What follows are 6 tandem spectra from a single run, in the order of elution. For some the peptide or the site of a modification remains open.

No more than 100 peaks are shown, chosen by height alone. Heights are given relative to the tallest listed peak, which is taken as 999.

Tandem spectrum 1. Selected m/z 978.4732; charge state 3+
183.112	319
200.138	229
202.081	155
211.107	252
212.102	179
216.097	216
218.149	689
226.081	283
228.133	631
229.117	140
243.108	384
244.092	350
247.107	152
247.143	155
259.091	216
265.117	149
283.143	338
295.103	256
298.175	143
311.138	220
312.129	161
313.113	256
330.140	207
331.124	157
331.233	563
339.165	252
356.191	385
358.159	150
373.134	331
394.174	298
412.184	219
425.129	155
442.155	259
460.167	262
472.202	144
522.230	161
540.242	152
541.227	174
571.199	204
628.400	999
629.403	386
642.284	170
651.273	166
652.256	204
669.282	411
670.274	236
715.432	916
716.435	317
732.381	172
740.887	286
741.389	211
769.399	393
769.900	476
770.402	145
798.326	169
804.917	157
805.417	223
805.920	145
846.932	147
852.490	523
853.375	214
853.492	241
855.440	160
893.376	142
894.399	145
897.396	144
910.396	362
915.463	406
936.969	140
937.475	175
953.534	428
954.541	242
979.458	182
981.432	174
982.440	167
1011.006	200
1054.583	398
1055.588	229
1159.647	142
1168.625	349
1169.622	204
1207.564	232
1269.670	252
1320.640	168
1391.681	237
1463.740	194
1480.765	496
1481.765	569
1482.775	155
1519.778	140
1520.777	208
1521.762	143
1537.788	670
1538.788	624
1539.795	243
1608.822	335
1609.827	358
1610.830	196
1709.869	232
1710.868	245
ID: LNQSNEEVFYTAGPNTNTTHSPSILAK (0.99)
Calculated monoisotopic mass: 2932.4203 Da
Mass error: -7.7 ppm
Bond coverage: 16 of 26
Peptide ends: one end was not made by the enzyme
Order taken from the database: L1-N2, S4-F9, P14-N15, P22-I24, A26-K27
Peak assignments:
200.138	a_2
202.081	int SN
211.107	b_2-17
212.102	int PN
216.097	int QS
218.149	y_2
226.081	int NE-18
228.133	b_2
229.117	int EV
243.108	int NQ
244.092	int NE
247.107	int YT-18
247.143	int VF
259.091	int EE
265.117	int YT
283.143	int FY-28
298.175	int PSI
311.138	int FY
312.129	int NQS-18
313.113	int SNE-18
330.140	int NQS
331.124	int SNE
331.233	y_3
339.165	b_3-17
356.191	b_3
358.159	int EEV
373.134	int NEE
394.174	int FYT-18
412.184	int FYT
460.167	int SNEE
472.202	int NEEV
540.242	b_5-17
628.400	y_6
629.403	y_6+i
669.282	b_6-17
715.432	y_7
716.435	y_7+i
732.381	y_14-17^2
740.887	y_14^2
741.389	y_14^2+i
769.399	y_15^2
769.900	y_15^2+i
770.402	y_15^2+2i
798.326	b_7-17
804.917	y_16^2
805.417	y_16^2+i
805.920	y_16^2+2i
846.932	y_17-17^2
852.490	y_8
853.492	y_8+i
855.440	y_17^2
897.396	b_8-17
936.969	y_18^2
937.475	y_18^2+i
953.534	y_9
954.541	y_9+i
1054.583	y_10
1055.588	y_10+i
1168.625	y_11
1169.622	y_11+i
1269.670	y_12
1463.740	y_14-17
1480.765	y_14
1481.765	y_14+i
1482.775	y_14+2i
1519.778	y_15-18
1520.777	y_15-18+i
1537.788	y_15
1538.788	y_15+i
1539.795	y_15+2i
1608.822	y_16
1609.827	y_16+i
1610.830	y_16+2i
1709.869	y_17
1710.868	y_17+i

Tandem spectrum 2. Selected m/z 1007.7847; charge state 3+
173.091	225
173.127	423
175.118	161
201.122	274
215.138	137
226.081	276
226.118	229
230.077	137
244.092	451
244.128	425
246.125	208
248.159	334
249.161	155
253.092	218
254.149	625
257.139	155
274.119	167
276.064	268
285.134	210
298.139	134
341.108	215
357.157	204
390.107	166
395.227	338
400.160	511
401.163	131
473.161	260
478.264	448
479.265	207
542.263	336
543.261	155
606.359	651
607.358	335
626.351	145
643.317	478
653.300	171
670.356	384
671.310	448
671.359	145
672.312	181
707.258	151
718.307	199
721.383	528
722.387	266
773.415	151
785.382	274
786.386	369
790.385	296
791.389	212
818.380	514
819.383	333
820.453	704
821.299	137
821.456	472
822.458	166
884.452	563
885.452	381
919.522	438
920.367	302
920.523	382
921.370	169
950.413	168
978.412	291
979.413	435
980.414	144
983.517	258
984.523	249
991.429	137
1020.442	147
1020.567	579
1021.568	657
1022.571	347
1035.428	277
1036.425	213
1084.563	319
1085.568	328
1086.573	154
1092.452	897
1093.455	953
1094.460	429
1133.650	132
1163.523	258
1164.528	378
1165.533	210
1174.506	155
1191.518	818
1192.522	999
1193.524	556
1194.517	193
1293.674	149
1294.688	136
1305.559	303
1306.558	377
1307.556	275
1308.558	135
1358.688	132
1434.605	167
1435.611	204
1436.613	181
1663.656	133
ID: ATVFDHFC[+57.0215]GGVNENDC[+57.0215]LTVVDKM[+15.9949]FTK selected as M+1 (0.99)
Calculated monoisotopic mass: 3019.3514 Da
Bond coverage: 18 of 25
Order taken from the database: A1-T2, V3-H6, N14-D15, C16-L17, T25-K26
Peak assignments:
173.091	b_2
248.159	y_2
254.149	b_3-18
390.107	int NDC[+57.0215]
395.227	y_3
400.160	int FDH
401.163	int FDH+i
473.161	int NEND
478.264	y_4-64
479.265	y_4-64+i
542.263	y_4
543.261	y_4+i
606.359	y_5-64
607.358	y_5-64+i
643.317	a_6
653.300	b_6-18
670.356	y_5
671.310	b_6
671.359	y_5+i
672.312	b_6+i
721.383	y_6-64
722.387	y_6-64+i
785.382	y_6
786.386	y_6+i
790.385	a_7
791.389	a_7+i
818.380	b_7
819.383	b_7+i
820.453	y_7-64
821.456	y_7-64+i
822.458	y_7-64+2i
884.452	y_7
885.452	y_7+i
919.522	y_8-64
920.523	y_8-64+i
950.413	a_8
978.412	b_8
979.413	b_8+i
980.414	b_8+2i
983.517	y_8
984.523	y_8+i
1020.567	y_9-64
1021.568	y_9-64+i
1022.571	y_9-64+2i
1035.428	b_9
1036.425	b_9+i
1084.563	y_9
1085.568	y_9+i
1086.573	y_9+2i
1092.452	b_10
1093.455	b_10+i
1094.460	b_10+2i
1133.650	y_10-64
1163.523	a_11
1164.528	a_11+i
1165.533	a_11+2i
1191.518	b_11
1192.522	b_11+i
1193.524	b_11+2i
1293.674	y_11-64
1294.688	y_11-64+i
1305.559	b_12
1306.558	b_12+i
1307.556	b_12+2i
1308.558	b_12+3i
1434.605	b_13
1435.611	b_13+i
1436.613	b_13+2i
1663.656	b_15

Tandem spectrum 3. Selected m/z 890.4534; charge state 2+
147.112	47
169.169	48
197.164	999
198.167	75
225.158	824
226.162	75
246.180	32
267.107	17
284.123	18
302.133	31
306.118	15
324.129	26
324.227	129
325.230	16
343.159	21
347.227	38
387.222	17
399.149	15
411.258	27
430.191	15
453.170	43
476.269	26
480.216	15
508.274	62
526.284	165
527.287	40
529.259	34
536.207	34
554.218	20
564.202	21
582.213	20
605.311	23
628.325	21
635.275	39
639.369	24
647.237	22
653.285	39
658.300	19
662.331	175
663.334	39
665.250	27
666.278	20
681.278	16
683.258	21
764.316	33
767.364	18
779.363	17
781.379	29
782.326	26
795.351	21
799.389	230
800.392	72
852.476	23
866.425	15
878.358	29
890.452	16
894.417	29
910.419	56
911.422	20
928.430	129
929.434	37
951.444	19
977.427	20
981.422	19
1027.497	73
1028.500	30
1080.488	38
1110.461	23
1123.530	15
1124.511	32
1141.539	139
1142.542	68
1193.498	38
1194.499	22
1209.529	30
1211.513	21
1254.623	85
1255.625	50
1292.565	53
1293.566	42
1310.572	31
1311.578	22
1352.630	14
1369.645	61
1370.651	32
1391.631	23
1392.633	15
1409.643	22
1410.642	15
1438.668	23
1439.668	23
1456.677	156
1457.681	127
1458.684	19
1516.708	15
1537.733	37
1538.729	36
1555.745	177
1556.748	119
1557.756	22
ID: [+26.0157]-VVVSDINVEHGEETVK (0.85) / anything else (0.15)
Calculated monoisotopic mass: 1778.9050 Da
Mass error: -7.2 ppm
Bond coverage: 14 of 15
Order taken from the database: V1-V2
Peak assignments:
147.112	y_1
197.164	a_2
198.167	a_2+i
225.158	b_2
226.162	b_2+i
246.180	y_2
267.107	int EH
284.123	int VSD-18
302.133	int VSD
306.118	int EHG-18
324.129	int EHG
324.227	b_3
325.230	b_3+i
343.159	int DIN
347.227	y_3
411.258	b_4
430.191	int SDIN
453.170	int EHGE
476.269	y_4
480.216	int NVEH
508.274	b_5-18
526.284	b_5
527.287	b_5+i
605.311	y_5
639.369	b_6
662.331	y_6
663.334	y_6+i
781.379	y_7-18
799.389	y_7
800.392	y_7+i
852.476	b_8
890.452	parent^2
910.419	y_8-18
911.422	y_8-18+i
928.430	y_8
929.434	y_8+i
1027.497	y_9
1028.500	y_9+i
1123.530	y_10-18
1124.511	y_10-17
1141.539	y_10
1142.542	y_10+i
1254.623	y_11
1255.625	y_11+i
1352.630	y_12-17
1369.645	y_12
1370.651	y_12+i
1438.668	y_13-18
1439.668	y_13-18+i
1456.677	y_13
1457.681	y_13+i
1458.684	y_13+2i
1516.708	b_14-18
1537.733	y_14-18
1538.729	y_14-18+i
1555.745	y_14
1556.748	y_14+i
1557.756	y_14+2i

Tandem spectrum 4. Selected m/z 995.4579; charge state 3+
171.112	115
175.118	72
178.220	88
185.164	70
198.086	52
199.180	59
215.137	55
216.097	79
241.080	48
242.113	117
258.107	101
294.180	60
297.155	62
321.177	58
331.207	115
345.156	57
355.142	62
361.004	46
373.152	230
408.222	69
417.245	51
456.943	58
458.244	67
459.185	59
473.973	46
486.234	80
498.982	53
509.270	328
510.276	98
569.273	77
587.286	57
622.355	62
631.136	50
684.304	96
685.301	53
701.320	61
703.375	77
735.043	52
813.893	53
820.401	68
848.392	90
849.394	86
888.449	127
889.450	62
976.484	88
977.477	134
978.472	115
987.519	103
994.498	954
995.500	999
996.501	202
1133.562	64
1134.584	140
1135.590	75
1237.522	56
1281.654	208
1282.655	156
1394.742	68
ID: GLELM[+15.9949]SYNTN[+0.9840]GDNYLFFVANKEDVGR selected as M+1 (0.65) / GLELM[+15.9949]SYN[+0.9840]TNGDNYLFFVANKEDVGR selected as M+1 (0.15) / GLELM[+15.9949]SYNTNGDN[+0.9840]YLFFVANKEDVGR selected as M+1 (0.10)
Peak assignments (best match):
171.112	b_2
175.118	y_1
331.207	y_3
703.375	y_6
888.449	y_8
889.450	y_8+i
987.519	y_9
1134.584	y_10
1135.590	y_10+i
1281.654	y_11
1282.655	y_11+i
1394.742	y_12

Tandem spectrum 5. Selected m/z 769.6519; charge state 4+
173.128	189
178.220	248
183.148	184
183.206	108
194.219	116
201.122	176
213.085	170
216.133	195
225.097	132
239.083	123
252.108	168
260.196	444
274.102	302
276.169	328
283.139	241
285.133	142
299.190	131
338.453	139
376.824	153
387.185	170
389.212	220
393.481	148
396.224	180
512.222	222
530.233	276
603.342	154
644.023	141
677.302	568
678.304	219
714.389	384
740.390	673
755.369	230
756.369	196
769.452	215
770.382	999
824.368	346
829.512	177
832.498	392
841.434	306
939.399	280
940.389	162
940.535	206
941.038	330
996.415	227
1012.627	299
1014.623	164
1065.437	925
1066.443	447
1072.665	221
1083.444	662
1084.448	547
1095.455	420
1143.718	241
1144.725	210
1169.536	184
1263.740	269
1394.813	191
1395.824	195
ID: TGFSHFFN[+0.9840]GSISEGLVNHAVRPVITFKI (0.90)
Calculated monoisotopic mass: 3074.5978 Da
Mass error: -6.3 ppm
Bond coverage: 11 of 27
Order taken from the database: T1-H5, S12-E13, G14-V16, N17-H18, A19-F26, K27-I28
Peak assignments:
260.196	y_2
274.102	int SEG
387.185	int ISEG
512.222	b_5-18
530.233	b_5
677.302	b_6
678.304	b_6+i
824.368	b_7
832.498	y_15^2
939.399	b_8
940.535	y_17^2
941.038	y_17^2+i
996.415	b_9
1065.437	b_10-18
1066.443	b_10-18+i
1083.444	b_10
1084.448	b_10+i
1143.718	y_10
1144.725	y_10+i
1263.740	y_11-17
1394.813	y_12
1395.824	y_12+i

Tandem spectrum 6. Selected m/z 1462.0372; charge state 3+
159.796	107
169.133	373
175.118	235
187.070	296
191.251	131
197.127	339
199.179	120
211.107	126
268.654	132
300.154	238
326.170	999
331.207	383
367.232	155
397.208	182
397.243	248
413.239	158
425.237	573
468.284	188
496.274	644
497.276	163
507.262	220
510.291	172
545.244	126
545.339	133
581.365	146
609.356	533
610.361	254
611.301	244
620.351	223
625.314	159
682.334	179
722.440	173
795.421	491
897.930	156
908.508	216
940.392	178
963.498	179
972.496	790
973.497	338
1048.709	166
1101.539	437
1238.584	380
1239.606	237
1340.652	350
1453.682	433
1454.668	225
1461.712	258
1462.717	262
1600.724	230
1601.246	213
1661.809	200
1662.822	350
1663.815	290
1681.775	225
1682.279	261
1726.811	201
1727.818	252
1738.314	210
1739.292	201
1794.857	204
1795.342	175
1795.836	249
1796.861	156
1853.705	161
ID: GEIPVEVALIYNTSYSENIFSYVNNINTHEGGTHLQGFR selected as M+1 (0.85) / anything else (0.15)
Calculated monoisotopic mass: 4382.1244 Da
Bond coverage: 16 of 38
Order taken from the database: G1-E2, V7-A8, Y11-V23, N24-I26, N27-T28, G31-H34, Q36-F38
Peak assignments:
169.133	int PV-28
175.118	y_1
187.070	b_2
197.127	int PV
300.154	b_3
326.170	int PVE
397.208	b_4
413.239	int EVAL
425.237	int PVEV
496.274	b_5
497.276	b_5+i
507.262	y_4
609.356	int PVEVAL
610.361	int PVEVAL+i
620.351	y_5
625.314	b_6
795.421	b_8
897.930	y_16^2
908.508	b_9
972.496	y_9
973.497	y_9+i
1101.539	y_10
1238.584	y_11
1453.682	y_13
1461.712	parent^3
1662.822	y_15-18
1663.815	y_15-18+i
1681.775	y_29^2
1682.279	y_29^2+i
1738.314	y_30^2
1794.857	y_16

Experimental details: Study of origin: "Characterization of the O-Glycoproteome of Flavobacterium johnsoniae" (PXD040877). Species sampled: Flavobacterium johnsoniae UW101. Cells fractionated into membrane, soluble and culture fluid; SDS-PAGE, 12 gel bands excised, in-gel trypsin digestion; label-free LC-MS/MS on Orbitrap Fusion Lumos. Sample conditions: strain: UW101; material: soluble fraction; extract: SDS-PAGE gel bands, trypsin digest. The proteins were cleaved with trypsin. Instrument = Orbitrap Fusion Lumos.